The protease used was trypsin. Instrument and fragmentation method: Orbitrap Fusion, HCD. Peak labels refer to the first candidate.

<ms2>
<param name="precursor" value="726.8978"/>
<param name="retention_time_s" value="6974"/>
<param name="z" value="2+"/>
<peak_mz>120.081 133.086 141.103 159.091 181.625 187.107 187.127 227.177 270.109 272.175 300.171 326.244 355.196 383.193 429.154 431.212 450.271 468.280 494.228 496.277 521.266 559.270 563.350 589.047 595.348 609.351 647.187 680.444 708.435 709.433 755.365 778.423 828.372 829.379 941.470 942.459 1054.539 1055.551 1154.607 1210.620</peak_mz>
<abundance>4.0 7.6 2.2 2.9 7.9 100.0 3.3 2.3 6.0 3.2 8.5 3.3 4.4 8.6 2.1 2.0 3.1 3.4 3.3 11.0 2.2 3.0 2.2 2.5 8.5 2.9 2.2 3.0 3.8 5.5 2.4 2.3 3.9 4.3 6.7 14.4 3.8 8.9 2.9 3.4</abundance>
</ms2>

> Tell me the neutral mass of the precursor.
Multiplying (m/z − 1.00728) by 2 gives a neutral mass of 1451.781 Da.

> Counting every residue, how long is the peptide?
Length: 13 residues.

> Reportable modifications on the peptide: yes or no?
Modifications to report: none.

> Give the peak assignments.
187.107 = y2, 300.171 = b2, 431.212 = b3, 559.270 = b4, 828.372 = b7, 1054.539 = b9, 272.175 = a2, 227.177 = internal LI, 270.109 = internal PGD, 326.244 = internal LIV, 383.193 = internal PGDL, 496.277 = internal PGDLI, 595.348 = internal PGDLIV, 159.091 = imm. W

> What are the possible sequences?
{"IWMQPGDLIVLPA": "99%"}

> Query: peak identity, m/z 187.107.
That peak, m/z 187.107, is y2: the last 2 residues (PA), charge 1+.

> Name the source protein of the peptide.
Acireductone dioxygenase 4 (ARD4, Q8H185), residues 118 to 130 (not unique: other genes encoding it, 3).